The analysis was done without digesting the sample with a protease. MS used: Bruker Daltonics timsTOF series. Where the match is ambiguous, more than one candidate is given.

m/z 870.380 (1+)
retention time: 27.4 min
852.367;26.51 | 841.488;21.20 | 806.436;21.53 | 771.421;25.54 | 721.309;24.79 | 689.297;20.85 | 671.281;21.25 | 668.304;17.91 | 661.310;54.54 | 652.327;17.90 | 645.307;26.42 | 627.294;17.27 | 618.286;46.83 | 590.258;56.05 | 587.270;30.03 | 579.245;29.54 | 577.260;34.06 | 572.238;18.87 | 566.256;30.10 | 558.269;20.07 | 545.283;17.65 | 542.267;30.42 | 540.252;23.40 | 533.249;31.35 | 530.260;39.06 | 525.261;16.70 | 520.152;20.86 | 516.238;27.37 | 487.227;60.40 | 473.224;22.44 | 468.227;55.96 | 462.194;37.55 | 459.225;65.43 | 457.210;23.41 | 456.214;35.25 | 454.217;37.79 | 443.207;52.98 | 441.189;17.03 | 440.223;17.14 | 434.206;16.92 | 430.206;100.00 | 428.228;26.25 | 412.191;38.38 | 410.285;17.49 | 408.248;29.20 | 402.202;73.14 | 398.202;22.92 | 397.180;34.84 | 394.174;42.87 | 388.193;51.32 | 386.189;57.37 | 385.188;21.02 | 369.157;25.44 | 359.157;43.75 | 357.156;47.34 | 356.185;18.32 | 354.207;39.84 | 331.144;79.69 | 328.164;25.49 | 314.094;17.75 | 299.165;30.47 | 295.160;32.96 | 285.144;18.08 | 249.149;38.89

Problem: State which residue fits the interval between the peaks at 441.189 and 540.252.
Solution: Gap 99.063: valine (V), residue mass 99.068.

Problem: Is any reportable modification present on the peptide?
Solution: Negative.

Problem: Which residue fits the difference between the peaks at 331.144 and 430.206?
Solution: The peaks are 99.062 apart, matching valine (V) with residue mass 99.068.

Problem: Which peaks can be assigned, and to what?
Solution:
y4+ 441.189
y5+ +V 540.252
y7+ +AG 668.304
b4+ 331.144
b5+ +V 430.206
b7+ +MG 618.286
b8+ +A 689.297
b5-H2O+ 412.191
b8-H2O+ 671.281
a8+ 661.310
parent-H2O+ 852.367

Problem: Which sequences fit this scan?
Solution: AMAGVMGAY [0.99]

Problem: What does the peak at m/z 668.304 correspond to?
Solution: m/z 668.304 is identified as y7+, representing the last 7 residues (AGVMGAY), charge 1+.

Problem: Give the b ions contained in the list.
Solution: b4, b5, b7 and b8.

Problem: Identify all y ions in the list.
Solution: y4, y5 and y7.